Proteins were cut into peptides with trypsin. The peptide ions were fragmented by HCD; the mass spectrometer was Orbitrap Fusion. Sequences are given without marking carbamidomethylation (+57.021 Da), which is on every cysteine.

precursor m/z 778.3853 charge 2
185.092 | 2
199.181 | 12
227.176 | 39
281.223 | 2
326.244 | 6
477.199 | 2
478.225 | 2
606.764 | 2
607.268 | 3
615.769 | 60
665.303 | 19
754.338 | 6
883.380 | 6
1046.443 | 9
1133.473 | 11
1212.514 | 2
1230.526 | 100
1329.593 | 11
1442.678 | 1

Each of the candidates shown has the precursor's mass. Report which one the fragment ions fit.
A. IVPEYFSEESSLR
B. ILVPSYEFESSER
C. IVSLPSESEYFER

Answer: B

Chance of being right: 0.99
Peak assignments: y4 = 478.225, y5 = 607.268, y6 = 754.338, y7 = 883.380, y8 = 1046.443, y9 = 1133.473, y10 = 1230.526, y10²⁺ = 615.769, y11 = 1329.593, y11²⁺ = 665.303, y12 = 1442.678, b2 = 227.176, b3 = 326.244, y10-H2O = 1212.514, y10-H2O²⁺ = 606.764, a2 = 199.181, internal PS = 185.092, internal PSYE = 477.199